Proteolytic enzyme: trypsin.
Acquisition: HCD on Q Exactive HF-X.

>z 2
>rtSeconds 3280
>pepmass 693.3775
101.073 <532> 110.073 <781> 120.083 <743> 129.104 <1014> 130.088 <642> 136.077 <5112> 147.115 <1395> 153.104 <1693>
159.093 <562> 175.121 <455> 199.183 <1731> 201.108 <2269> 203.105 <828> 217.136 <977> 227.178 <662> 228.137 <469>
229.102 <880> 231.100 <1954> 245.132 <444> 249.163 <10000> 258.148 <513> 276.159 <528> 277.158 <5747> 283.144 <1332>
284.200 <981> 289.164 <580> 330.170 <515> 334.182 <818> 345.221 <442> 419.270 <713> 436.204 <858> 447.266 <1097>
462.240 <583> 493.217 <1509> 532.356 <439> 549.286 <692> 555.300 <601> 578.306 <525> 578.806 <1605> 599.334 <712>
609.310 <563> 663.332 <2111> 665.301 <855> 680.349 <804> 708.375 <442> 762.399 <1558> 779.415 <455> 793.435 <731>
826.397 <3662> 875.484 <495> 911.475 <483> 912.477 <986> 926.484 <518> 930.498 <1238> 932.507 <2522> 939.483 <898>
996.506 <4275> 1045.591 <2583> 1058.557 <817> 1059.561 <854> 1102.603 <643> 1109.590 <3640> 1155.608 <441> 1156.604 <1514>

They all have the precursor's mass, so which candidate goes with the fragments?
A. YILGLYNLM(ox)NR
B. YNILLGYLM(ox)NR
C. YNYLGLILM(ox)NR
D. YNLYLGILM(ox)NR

A. Counting the matched b and y ions gives 12 for A, 4 for B, 4 for C and 4 for D.

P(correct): 0.99
Matched peaks:
175.121	y1 +R
289.164	y2 +N
436.204	y3 +M(ox)
549.286	y4 +L
663.332	y5 +N
826.397	y6 +Y
939.483	y7 +L
996.506	y8 +G
1109.590	y9 +L
555.300	y9^2+
277.158	b2 +YI
447.266	b4 +LG
599.334	y5-CH4SO
762.399	y6-CH4SO
875.484	y7-CH4SO
932.507	y8-CH4SO
1045.591	y9-CH4SO
249.163	a2
419.270	a4
199.183	internal IL-CO
227.178	internal IL
228.137	internal NL
284.200	internal ILG
334.182	internal GLY
136.077	imm(Y)